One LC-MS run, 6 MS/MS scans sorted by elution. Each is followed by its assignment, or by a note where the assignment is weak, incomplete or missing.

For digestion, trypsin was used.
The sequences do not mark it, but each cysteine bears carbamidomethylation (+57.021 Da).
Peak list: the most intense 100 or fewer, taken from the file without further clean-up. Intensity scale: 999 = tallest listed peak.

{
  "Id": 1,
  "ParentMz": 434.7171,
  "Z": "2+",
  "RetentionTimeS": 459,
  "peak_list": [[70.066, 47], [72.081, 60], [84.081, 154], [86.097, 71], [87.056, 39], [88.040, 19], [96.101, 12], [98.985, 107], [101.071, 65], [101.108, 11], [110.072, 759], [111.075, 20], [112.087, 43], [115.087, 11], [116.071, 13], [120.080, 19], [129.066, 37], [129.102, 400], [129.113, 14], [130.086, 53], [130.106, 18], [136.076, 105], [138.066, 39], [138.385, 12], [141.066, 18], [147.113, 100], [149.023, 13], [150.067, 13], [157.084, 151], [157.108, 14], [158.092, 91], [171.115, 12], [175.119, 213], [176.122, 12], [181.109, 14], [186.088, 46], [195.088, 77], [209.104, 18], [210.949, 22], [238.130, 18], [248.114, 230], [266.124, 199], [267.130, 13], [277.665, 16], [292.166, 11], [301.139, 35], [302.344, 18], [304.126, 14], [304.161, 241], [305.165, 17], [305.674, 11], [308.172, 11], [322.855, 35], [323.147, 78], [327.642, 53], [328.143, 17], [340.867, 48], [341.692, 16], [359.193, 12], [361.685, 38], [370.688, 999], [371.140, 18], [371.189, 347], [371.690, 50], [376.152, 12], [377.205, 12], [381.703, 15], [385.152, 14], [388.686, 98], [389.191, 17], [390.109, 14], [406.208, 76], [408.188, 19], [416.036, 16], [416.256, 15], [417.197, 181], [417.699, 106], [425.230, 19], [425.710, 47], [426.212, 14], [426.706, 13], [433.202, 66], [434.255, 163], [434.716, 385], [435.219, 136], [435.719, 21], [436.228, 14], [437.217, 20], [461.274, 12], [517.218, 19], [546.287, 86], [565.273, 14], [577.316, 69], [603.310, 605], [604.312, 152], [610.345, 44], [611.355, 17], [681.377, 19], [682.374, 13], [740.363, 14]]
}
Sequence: GAHGLEER
Match confidence: low, 50%
Next best: GAHGIEER (low, 50%)
I/L variants: identical fragment masses.
Explained peaks under the best match: 86.097 -> Imm-L/I; 101.071 -> a2; 110.072 -> Imm-H; 111.075 -> Imm-H M+1; 112.087 -> Imm-R-NH3; 129.066 -> b2; 129.113 -> Imm-R; 157.108 -> y1-H2O; 158.092 -> y1-NH3; 171.115 -> GL internal; 175.119 -> y1; 176.122 -> y1 M+1; 181.109 -> AH-CO internal; 195.088 -> HG internal; 209.104 -> AH internal; 238.130 -> a3; 248.114 -> b3-H2O; 266.124 -> b3; 267.130 -> b3 M+1; 304.161 -> y2; 305.165 -> y2 M+1; 308.172 -> HGL internal; 323.147 -> b4; 361.685 -> y6-H2O²⁺; 370.688 -> y6²⁺; 371.189 -> y6²⁺ M+1; 371.690 -> y6²⁺ M+2; 406.208 -> y7²⁺; 425.710 -> prec-H2O²⁺; 426.212 -> prec-H2O²⁺ M+1; 434.716 -> prec²⁺; 435.219 -> prec²⁺ M+1; 435.719 -> prec²⁺ M+2; 437.217 -> HGLE internal; 546.287 -> y4; 565.273 -> b6; 603.310 -> y5; 604.312 -> y5 M+1; 740.363 -> y6

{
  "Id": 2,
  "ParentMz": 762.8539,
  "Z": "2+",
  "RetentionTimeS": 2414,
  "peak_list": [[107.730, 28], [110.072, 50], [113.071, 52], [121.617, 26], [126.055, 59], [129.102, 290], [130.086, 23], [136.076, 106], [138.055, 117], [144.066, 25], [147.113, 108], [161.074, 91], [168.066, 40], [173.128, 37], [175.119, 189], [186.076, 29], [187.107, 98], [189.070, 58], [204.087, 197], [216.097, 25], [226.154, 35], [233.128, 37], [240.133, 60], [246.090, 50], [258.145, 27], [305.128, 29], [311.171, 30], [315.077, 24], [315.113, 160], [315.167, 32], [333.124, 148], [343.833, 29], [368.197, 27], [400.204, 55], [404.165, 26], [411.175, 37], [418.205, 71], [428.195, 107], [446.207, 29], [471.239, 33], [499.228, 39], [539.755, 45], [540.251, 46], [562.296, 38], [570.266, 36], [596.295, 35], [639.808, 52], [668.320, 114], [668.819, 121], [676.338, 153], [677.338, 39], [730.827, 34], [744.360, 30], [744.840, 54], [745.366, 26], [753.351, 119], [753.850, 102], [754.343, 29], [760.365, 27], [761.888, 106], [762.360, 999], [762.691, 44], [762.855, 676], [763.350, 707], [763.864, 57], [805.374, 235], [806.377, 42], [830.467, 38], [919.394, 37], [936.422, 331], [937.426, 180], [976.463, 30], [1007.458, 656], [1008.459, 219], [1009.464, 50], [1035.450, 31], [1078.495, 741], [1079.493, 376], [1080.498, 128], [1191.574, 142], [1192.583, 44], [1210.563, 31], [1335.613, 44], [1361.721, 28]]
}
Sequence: GMGSIAAMENGSKDR as its M+1 isotope
Match confidence: high, 99%
Modified residues: none; Order not shown by the fragments: G1-M2, G11-D14
Explained peaks: 161.074 -> a2; 175.119 -> y1; 189.070 -> b2; 240.133 -> GSI-H2O internal; 246.090 -> b3; 258.145 -> GSI internal; 305.128 -> a4; 315.113 -> b4-H2O; 333.124 -> b4; 428.195 -> b5-H2O; 446.207 -> b5; 499.228 -> b6-H2O; 539.755 -> y10²⁺; 562.296 -> y5; 570.266 -> b7-H2O; 596.295 -> y11²⁺; 639.808 -> y12²⁺; 668.320 -> y13²⁺; 668.819 -> y13²⁺ M+1; 676.338 -> y6; 677.338 -> y6 M+1; 753.351 -> prec-H2O²⁺; 753.850 -> prec-H2O²⁺ M+1; 805.374 -> y7; 806.377 -> y7 M+1; 919.394 -> y8-NH3; 936.422 -> y8; 937.426 -> y8 M+1; 1007.458 -> y9; 1008.459 -> y9 M+1; 1009.464 -> y9 M+2; 1078.495 -> y10; 1079.493 -> y10 M+1; 1080.498 -> y10 M+2; 1191.574 -> y11; 1192.583 -> y11 M+1

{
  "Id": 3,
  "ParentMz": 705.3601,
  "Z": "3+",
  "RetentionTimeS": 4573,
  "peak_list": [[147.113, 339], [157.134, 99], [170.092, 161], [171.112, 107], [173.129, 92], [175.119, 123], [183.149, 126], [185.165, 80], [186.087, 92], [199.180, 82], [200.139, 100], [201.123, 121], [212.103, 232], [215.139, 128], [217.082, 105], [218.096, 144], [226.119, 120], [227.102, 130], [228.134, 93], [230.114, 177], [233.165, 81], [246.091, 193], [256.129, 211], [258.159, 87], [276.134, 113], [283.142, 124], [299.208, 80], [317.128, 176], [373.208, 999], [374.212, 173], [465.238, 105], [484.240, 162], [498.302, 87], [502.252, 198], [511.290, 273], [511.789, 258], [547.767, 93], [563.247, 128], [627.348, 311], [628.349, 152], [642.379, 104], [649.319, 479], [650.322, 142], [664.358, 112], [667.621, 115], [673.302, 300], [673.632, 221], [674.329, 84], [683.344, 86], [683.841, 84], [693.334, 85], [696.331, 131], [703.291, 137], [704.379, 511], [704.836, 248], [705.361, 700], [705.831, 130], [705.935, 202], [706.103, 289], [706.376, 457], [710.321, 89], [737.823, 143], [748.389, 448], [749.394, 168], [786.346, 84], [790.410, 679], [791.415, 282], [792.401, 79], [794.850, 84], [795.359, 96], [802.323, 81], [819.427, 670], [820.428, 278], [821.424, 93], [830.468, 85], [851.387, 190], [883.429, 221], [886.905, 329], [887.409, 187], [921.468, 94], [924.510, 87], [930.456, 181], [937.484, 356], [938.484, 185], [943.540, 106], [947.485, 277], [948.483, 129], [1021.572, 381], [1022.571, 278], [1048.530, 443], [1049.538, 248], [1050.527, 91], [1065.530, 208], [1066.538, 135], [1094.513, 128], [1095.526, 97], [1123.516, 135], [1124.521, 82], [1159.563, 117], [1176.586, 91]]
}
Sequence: KVAAGAEYFQTQAVFEPEK as its M+1 isotope
Match confidence: high, 99%
Modified residues: none; Order not shown by the fragments: K1-A3, A4-A6, P17-E18
Explained peaks: 147.113 -> y1; 171.112 -> VA internal; 212.103 -> QT-H2O internal; 227.102 -> EP internal; 230.114 -> QT internal; 276.134 -> FQ internal; 299.208 -> b3; 373.208 -> y3; 374.212 -> y3 M+1; 465.238 -> y8-H2O²⁺; 484.240 -> y4-H2O; 498.302 -> b6; 502.252 -> y4; 627.348 -> b7; 628.349 -> b7 M+1; 649.319 -> y5; 650.322 -> y5 M+1; 683.344 -> b13²⁺; 683.841 -> b13²⁺ M+1; 748.389 -> y6; 749.394 -> y6 M+1; 790.410 -> b8; 791.415 -> b8 M+1; 819.427 -> y7; 820.428 -> y7 M+1; 930.456 -> y8-NH3; 937.484 -> b9; 938.484 -> b9 M+1; 947.485 -> y8; 948.483 -> y8 M+1; 1048.530 -> y9; 1049.538 -> y9 M+1; 1065.530 -> b10; 1066.538 -> b10 M+1; 1159.563 -> y10-NH3; 1176.586 -> y10

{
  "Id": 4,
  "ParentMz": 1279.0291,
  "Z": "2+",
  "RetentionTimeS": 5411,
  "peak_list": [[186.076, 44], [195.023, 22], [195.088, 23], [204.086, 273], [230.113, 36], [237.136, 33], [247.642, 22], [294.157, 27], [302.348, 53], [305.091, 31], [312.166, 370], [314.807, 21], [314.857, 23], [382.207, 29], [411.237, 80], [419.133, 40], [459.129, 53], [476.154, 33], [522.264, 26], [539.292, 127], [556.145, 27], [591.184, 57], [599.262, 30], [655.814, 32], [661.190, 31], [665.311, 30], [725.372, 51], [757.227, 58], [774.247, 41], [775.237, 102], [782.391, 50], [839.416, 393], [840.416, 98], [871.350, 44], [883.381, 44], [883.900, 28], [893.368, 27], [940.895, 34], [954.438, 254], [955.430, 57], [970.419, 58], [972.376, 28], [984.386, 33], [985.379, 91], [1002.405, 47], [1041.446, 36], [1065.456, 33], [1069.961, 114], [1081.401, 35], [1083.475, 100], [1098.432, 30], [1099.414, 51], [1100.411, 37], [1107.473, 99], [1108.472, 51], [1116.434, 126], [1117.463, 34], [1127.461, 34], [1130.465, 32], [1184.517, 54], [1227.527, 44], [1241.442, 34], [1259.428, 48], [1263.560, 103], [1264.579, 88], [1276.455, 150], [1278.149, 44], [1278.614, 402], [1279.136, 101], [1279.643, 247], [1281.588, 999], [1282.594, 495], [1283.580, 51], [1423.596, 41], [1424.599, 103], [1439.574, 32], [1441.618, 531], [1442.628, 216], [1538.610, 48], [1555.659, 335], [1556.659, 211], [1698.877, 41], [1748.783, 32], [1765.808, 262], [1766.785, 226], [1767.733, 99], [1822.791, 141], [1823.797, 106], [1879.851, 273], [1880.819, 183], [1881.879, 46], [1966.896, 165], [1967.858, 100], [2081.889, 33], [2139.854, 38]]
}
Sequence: SGCNGDSGGPLNCPTEDGGWQVHGV
Match confidence: high, 99%
Modified residues: only the fixed ones; Precursor error: +1.7 ppm; Order not shown by the fragments: S1-C3, P10-L11, H23-V25
Explained peaks: 195.088 -> HG internal; 237.136 -> VH internal; 294.157 -> y3-H2O; 305.091 -> b3; 312.166 -> y3; 382.207 -> GPLN internal; 411.237 -> y4; 419.133 -> b4; 459.129 -> b5-NH3; 476.154 -> b5; 522.264 -> y5-NH3; 539.292 -> y5; 591.184 -> b6; 661.190 -> b7-NH3; 725.372 -> y6; 774.247 -> b9-H2O; 775.237 -> b9-NH3; 782.391 -> y7; 839.416 -> y8; 840.416 -> y8 M+1; 954.438 -> y9; 984.386 -> b11-H2O; 985.379 -> b11-NH3; 1002.405 -> b11; 1041.446 -> y20²⁺; 1065.456 -> y10-H2O; 1069.961 -> y21²⁺; 1083.475 -> y10; 1098.432 -> b12-H2O; 1099.414 -> b12-NH3; 1100.411 -> b12-NH3 M+1; 1116.434 -> b12; 1184.517 -> y11; 1259.428 -> b13-NH3; 1263.560 -> y12-H2O; 1276.455 -> b13; 1281.588 -> y12; 1282.594 -> y12 M+1; 1423.596 -> y13-H2O; 1424.599 -> y13-NH3; 1441.618 -> y13; 1442.628 -> y13 M+1; 1538.610 -> y14-NH3; 1555.659 -> y14; 1556.659 -> y14 M+1; 1748.783 -> y16-NH3; 1765.808 -> y16; 1822.791 -> y17; 1823.797 -> y17 M+1; 1879.851 -> y18; 1966.896 -> y19; 2081.889 -> y20

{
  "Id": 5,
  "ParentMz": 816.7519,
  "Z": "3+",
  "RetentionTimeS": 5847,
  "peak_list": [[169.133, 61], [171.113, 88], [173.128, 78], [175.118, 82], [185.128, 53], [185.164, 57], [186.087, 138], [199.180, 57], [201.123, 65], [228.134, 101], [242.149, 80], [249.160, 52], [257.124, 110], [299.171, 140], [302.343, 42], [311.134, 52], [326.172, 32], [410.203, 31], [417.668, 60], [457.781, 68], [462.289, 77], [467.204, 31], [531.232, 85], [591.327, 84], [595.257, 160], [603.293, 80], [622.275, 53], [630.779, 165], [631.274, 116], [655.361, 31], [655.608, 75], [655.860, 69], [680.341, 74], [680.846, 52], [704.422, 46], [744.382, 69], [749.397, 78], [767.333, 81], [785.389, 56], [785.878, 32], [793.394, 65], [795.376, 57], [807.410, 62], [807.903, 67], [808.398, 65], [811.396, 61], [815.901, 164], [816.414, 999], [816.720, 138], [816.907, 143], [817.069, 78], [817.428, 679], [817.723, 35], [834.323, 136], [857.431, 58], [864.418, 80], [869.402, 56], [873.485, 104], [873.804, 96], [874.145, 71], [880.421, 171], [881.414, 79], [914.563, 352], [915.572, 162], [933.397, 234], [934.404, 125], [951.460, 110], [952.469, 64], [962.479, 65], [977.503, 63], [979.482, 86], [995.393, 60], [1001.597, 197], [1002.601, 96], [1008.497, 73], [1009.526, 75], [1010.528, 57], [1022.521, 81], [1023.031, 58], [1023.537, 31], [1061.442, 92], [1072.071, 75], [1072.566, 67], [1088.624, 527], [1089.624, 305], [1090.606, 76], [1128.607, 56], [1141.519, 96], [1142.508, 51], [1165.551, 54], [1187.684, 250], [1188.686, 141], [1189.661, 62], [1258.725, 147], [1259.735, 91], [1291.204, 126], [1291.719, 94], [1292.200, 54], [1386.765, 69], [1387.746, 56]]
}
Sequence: GDDKAM(+15.99)EAVQQAVSSPLLETTIK as its M+1 isotope
Match confidence: high, 99%
Modified residues: oxidation on M6; Order not shown by the fragments: G1-A8, P16-L17, T20-K23
Explained peaks: 171.113 -> AV internal; 228.134 -> VQ internal; 257.124 -> QQ internal; 299.171 -> AVQ internal; 417.668 -> b8²⁺; 457.781 -> y8²⁺; 462.289 -> y4; 467.204 -> b9²⁺; 531.232 -> b10²⁺; 591.327 -> y5; 595.257 -> b11²⁺; 622.275 -> b12-NH3²⁺; 630.779 -> b12²⁺; 655.361 -> PLLETT internal; 704.422 -> y6; 749.397 -> y14-NH3²⁺; 767.333 -> b15²⁺; 816.414 -> prec³⁺; 834.323 -> b8; 869.402 -> b9-CH4SO; 914.563 -> y8; 915.572 -> y8 M+1; 933.397 -> b9; 934.404 -> b9 M+1; 1001.597 -> y9; 1002.601 -> y9 M+1; 1061.442 -> b10; 1072.071 -> y20-NH3²⁺; 1072.566 -> y20-NH3²⁺ M+1; 1088.624 -> y10; 1089.624 -> y10 M+1; 1187.684 -> y11; 1188.686 -> y11 M+1; 1258.725 -> y12; 1259.735 -> y12 M+1; 1386.765 -> y13

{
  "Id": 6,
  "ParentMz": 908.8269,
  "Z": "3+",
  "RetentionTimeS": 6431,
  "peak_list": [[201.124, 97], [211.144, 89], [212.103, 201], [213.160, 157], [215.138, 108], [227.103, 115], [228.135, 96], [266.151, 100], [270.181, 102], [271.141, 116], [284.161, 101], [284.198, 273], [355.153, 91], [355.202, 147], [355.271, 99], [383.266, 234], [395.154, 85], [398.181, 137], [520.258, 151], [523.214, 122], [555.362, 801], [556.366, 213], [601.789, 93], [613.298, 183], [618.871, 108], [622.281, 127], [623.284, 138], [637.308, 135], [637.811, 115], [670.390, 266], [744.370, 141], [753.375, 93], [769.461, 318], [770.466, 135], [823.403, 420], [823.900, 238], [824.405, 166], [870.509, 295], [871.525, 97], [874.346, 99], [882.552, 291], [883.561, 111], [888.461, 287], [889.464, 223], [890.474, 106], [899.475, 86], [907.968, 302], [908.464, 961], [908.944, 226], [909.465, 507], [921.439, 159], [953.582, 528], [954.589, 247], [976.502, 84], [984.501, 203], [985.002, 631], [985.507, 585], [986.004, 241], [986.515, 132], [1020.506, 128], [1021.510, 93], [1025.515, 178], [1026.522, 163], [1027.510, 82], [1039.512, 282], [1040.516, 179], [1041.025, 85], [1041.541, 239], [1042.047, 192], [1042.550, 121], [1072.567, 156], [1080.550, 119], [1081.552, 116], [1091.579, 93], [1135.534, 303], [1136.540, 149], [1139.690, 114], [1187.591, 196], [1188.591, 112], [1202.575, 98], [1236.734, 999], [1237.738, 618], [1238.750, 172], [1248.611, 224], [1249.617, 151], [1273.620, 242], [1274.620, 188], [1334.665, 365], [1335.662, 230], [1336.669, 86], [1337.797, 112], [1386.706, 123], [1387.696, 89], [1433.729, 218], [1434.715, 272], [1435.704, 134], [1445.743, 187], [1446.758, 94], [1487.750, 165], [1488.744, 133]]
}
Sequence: TGYKYPITDYALTPSVAIVDPVLAR as its M+1 isotope
Match confidence: high, 99%
Modified residues: none; Order not shown by the fragments: T1-Y5, P6-D9, S15-V16, P21-R25
Explained peaks: 266.151 -> PSV-H2O internal; 284.161 -> PSV internal; 284.198 -> VAI internal; 383.266 -> VAIV internal; 520.258 -> b9²⁺; 555.362 -> y5; 556.366 -> y5 M+1; 601.789 -> b10²⁺; 613.298 -> b5; 618.871 -> y12²⁺; 637.308 -> b11²⁺; 637.811 -> b11²⁺ M+1; 670.390 -> y6; 744.370 -> b13²⁺; 769.461 -> y7; 770.466 -> y7 M+1; 882.552 -> y8; 883.561 -> y8 M+1; 953.582 -> y9; 954.589 -> y9 M+1; 1039.512 -> b9; 1040.516 -> b9 M+1; 1139.690 -> y11; 1202.575 -> b10; 1236.734 -> y12; 1237.738 -> y12 M+1; 1238.750 -> y12 M+2; 1273.620 -> b11; 1274.620 -> b11 M+1; 1337.797 -> y13; 1386.706 -> b12; 1487.750 -> b13; 1488.744 -> b13 M+1